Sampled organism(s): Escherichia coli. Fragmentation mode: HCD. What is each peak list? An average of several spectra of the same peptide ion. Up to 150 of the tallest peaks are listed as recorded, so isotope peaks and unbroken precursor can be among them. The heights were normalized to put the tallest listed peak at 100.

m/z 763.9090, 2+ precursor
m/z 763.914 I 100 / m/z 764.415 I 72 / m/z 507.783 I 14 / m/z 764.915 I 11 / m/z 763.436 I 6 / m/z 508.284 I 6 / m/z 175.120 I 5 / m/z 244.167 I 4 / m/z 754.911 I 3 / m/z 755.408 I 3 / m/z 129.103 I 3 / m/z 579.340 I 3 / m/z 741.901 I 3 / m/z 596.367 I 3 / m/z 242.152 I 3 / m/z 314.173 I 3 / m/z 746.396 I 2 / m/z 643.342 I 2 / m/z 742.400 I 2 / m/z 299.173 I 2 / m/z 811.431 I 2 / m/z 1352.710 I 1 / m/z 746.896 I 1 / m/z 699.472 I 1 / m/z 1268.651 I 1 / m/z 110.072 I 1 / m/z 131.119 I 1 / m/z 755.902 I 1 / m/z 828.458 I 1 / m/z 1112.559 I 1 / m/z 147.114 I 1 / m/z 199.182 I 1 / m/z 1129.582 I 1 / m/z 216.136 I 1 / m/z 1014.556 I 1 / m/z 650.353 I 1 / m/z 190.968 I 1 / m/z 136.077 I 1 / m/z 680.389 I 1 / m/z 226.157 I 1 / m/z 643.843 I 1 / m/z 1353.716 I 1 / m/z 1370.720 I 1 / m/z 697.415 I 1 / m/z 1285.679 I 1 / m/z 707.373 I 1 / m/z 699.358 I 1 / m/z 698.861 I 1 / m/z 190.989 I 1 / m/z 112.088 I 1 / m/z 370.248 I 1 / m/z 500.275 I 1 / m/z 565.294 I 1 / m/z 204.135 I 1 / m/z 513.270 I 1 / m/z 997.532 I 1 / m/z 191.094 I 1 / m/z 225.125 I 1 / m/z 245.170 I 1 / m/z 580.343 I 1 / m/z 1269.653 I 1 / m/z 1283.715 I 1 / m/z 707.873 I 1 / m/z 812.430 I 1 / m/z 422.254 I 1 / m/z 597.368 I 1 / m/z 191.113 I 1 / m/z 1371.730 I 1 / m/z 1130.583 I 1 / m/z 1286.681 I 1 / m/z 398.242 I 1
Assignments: 175.120 -> y1 +R, 596.367 -> y5, 697.415 -> y6 +T, 828.458 -> y7 +M, 1014.556 -> y9 +SV, 507.783 -> y9^2, 1129.582 -> y10 +D, 565.294 -> y10^2, 1285.679 -> y12 +GV, 643.342 -> y12^2, 707.373 -> y13^2 +Q, 242.152 -> b2 +LQ, 299.173 -> b3 +G, 398.242 -> b4 +V, 513.270 -> b5 +D, 1352.710 -> b13, 579.340 -> y5-NH3, 680.389 -> y6-NH3, 811.431 -> y7-NH3, 997.532 -> y9-NH3, 1112.559 -> y10-NH3, 1268.651 -> y12-NH3, 698.861 -> y13-NH3^2, 225.125 -> b2-NH3, 370.248 -> a4, 754.911 -> prec-H2O^2, 763.914 -> prec^2, 422.254 -> internal PPAR, 112.088 -> immonium R-NH3, 508.284 -> y9^2 M+1, 580.343 -> y5-NH3 M+1, 597.368 -> y5 M+1, 643.843 -> y12^2 M+1, 699.358 -> y13-NH3^2 M+1, 707.873 -> y13^2 M+1, 755.408 -> prec-H2O^2 M+1, 755.902 -> prec-H2O^2 M+2, 764.415 -> prec^2 M+1, 764.915 -> prec^2 M+2, 812.430 -> y7-NH3 M+1, 1130.583 -> y10 M+1, 1269.653 -> y12-NH3 M+1, 1286.681 -> y12 M+1, 1353.716 -> b13 M+1
Interpretation: LQGVDSVMTPPARR
Assignment confidence: 99%
Other possibilities: none found
Calculated monoisotopic mass: 1525.8035 Da
Explained intensity: 86%
Backbone bonds with an ion: 9 of 13